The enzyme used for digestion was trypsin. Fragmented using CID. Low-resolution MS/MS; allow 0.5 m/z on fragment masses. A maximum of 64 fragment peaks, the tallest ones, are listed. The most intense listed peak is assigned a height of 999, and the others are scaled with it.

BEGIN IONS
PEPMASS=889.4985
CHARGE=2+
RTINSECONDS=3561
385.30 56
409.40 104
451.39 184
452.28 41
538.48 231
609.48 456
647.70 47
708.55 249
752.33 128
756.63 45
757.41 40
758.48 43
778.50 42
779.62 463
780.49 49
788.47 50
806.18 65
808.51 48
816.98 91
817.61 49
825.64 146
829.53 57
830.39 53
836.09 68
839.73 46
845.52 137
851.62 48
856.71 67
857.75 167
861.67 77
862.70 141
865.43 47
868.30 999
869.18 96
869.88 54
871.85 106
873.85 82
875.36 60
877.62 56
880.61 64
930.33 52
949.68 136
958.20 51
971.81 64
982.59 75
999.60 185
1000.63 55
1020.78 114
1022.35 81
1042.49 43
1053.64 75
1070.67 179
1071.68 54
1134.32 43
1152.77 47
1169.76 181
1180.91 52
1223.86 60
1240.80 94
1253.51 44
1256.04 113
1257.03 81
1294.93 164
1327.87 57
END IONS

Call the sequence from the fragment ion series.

In neutral form, the 2+ precursor at m/z 889.4985 has a mass of 1776.982 Da.

Stepping through the y ions from the C-terminus, beginning from water plus a proton (19.018):
y1 451.39: +432.37 = K(+304.21)
y2 538.48: +87.09 = S
y3 609.48: +71.00 = A
y4 708.55: +99.07 = V
y5 779.62: +71.07 = A
y7 949.68: +170.06 = a gap that could be A + V, or G + L/I
y8 1020.78: +71.10 = A
y9 1180.91: +160.13 = C(+57.02)
y10 1294.93: +114.02 = N
From the final y ion to the full peptide (MH+): 483.06 = a gap (residues unknown)

Series: b; read from: N-terminus; start: a proton (1.007):
b? 385.30: +384.29 = a gap (residues unknown)
b? 758.48: +373.18 = a gap (residues unknown)
b? 829.53: +71.05 = A
b? 999.60: +170.07 = a gap that could be A + V, or G + L/I
b? 1070.67: +71.07 = A
b? 1169.76: +99.09 = V
b? 1240.80: +71.04 = A
b? 1327.87: +87.07 = S
Subtract the last b ion from the whole peptide (MH+, less water): 432.11 = K(+304.21)

Given the precursor mass, the b ion at 385.30 and the y ion at 1294.93 break bonds that are 98.77 apart: V

So far the sequence reads [gap 384.29]VNC[Carbamidomethyl]A[gap 170.07]AVASK[TMTpro], with masses in place of the unread parts.

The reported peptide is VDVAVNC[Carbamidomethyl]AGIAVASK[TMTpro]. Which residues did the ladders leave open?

VDVA accounts for the 384.29 gap (calc. 384.201).
GI accounts for the 170.07 gap (calc. 170.106).
Peptide mass: 1776.973 Da (calculated).

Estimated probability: 99%
Fragment ions:
y1	451.39
y2	538.48
y3	609.48
y4	708.55
y5	779.62
y7	949.68
y8	1020.78
y9	1180.91
y10	1294.93
b4	385.30
b7	758.48
b8	829.53
b10	999.60
b11	1070.67
b12	1169.76
b13	1240.80
b14	1327.87
b10-NH3	982.59
b11-NH3	1053.64
b12-NH3	1152.77
b13-NH3	1223.86
prec-H2O²⁺	880.61
y1 iso1	452.28
y5 iso1	780.49
b10 iso1	1000.63
b11 iso1	1071.68